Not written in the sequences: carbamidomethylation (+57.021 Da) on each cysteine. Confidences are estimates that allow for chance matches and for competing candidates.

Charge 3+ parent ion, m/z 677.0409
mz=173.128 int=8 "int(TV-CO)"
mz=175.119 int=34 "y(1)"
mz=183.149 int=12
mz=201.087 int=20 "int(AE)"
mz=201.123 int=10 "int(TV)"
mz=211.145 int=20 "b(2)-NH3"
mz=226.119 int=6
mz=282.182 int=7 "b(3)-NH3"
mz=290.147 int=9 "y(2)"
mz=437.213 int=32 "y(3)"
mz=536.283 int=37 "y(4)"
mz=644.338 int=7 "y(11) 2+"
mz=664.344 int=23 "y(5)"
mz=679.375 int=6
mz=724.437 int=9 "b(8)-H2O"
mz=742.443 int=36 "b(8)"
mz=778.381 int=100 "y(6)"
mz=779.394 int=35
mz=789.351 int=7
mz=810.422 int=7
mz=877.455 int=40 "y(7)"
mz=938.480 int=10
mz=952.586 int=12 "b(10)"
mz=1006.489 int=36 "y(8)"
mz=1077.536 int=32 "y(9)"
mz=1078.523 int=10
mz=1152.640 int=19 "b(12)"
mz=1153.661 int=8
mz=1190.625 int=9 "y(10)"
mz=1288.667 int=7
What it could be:
* VKATVATAPLAEVNQVFDR (prob. 99%)
Modified residues: none
Chemical formula: C90H149N25O28
Theoretical neutral mass: 2028.1004 Da
Explained intensity: 82%
Bond coverage: 11 of 18
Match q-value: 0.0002
Order taken from the database: V1-A8

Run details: Recorded for this sample: organism: biofilm bacterial community (Sphingomonas, Caulobacter, Acidovorax); material: biofilm scraped from pool wall; setting: storage pool for radioactive materials in a nuclear facility. The digesting enzyme was trypsin. For these measurements the instrument was Q Exactive HF.